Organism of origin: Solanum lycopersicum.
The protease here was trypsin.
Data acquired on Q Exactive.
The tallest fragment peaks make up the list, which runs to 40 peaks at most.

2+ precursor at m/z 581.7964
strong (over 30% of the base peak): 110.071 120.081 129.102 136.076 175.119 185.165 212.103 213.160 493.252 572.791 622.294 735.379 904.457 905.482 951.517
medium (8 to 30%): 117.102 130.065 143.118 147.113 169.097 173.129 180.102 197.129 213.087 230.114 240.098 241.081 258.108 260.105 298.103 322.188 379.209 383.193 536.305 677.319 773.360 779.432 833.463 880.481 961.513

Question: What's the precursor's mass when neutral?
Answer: 1161.578 Da. Working: subtract the proton mass 1.00728 from the m/z, then multiply by 2.

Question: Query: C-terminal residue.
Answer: R, that is, arginine.

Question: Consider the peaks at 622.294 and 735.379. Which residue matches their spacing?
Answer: The step is 113.085; leucine or isoleucine (L/I) has residue mass 113.084 and matches it.

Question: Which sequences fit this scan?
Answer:
- QEGLLENGFR	99%

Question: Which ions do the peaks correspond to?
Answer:
m/z 905.48: y8
m/z 735.38: y6
m/z 622.29: y5
m/z 120.08: imm. F
m/z 175.12: y1
m/z 572.79: prec-18^2
m/z 493.25: y4
m/z 230.11: a2
m/z 240.10: b2-18
m/z 298.10: b3-17
m/z 241.08: b2-17
m/z 379.21: y3
m/z 258.11: b2
m/z 322.19: y2
Likely also present: IVATGSVFIEK, 2+, precursor 582.34. Ions: y1 147.11, b2 213.16, y4 536.31, y7 779.43, y8 880.48, y9 951.52